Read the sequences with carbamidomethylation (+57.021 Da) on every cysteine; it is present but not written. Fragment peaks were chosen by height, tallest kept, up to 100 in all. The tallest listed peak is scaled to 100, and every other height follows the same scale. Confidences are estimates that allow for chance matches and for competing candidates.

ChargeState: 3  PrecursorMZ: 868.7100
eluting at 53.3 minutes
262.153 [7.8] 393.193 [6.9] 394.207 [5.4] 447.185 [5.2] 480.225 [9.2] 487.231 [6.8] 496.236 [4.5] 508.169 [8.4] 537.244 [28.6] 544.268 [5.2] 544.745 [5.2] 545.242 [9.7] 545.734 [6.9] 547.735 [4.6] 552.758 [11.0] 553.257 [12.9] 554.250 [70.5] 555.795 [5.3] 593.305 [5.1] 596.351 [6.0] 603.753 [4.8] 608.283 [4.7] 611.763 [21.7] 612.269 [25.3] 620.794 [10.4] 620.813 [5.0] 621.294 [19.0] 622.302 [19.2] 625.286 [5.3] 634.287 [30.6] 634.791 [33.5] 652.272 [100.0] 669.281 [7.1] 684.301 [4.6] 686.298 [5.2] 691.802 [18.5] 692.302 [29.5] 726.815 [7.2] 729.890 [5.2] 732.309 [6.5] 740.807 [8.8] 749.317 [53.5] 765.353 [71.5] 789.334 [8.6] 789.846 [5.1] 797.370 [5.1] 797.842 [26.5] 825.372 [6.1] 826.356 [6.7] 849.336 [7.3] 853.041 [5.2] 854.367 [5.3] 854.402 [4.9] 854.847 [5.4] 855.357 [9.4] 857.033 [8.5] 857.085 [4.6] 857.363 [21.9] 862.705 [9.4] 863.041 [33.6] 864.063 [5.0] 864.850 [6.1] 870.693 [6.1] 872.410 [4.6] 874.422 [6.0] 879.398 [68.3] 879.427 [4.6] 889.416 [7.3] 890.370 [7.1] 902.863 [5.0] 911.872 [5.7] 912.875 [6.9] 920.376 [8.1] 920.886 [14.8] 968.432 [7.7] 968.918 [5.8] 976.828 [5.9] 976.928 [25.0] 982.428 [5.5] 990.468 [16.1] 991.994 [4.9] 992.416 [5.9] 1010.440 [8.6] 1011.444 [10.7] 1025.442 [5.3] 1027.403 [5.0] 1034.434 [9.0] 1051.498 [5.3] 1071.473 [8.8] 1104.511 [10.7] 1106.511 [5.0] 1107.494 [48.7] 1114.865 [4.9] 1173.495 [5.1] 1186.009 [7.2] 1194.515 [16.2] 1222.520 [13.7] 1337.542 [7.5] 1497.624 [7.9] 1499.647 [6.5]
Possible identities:
* SETFRPNGTNYDDPM[Oxidation]NPDSSTSR, probability 65%
* SETFRPNGTNYDDPMNP[Oxidation]DSSTSR, probability 35%
The site of the modification is ambiguous.
Observed mass: 2603.108 Da
Fragment matches (top candidate):
y2: 262.15
y9: 1010.44
y10: 1107.49
y10^2+: 554.25
y11: 1222.52
y11^2+: 611.76
y12: 1337.54
y18^2+: 992.42
y21^2+: 1194.52
b5: 621.29
b8: 889.42
b9: 990.47
b10: 1104.51
b10^2+: 552.76
b11^2+: 634.29
b12^2+: 691.80
b13: 1497.62
b13^2+: 749.32
b14^2+: 797.84
b18^2+: 1034.43
y7-NH3: 732.31
y10-H2O^2+: 545.24
y10-NH3^2+: 545.73
y15-H2O^2+: 849.34
y21-NH3^2+: 1186.01
b4-H2O: 447.19
b9-NH3^2+: 487.23
b11-H2O^2+: 625.29
b13-NH3^2+: 740.81
b14-NH3^2+: 789.33
a5: 593.31
parent-H2O^3+: 862.71
parent-NH3^3+: 863.04
int. NYDD: 508.17
b10^2+ isotope: 553.26
y11^2+ isotope: 612.27
b11^2+ isotope: 634.79
b12^2+ isotope: 692.30
y9 isotope: 1011.44

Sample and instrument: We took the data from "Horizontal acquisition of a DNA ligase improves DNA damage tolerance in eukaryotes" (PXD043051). Sample source (organism): Adineta vaga. The sample: material: whole animal soluble protein extract. Enzyme: trypsin. The instrument used was timsTOF Pro.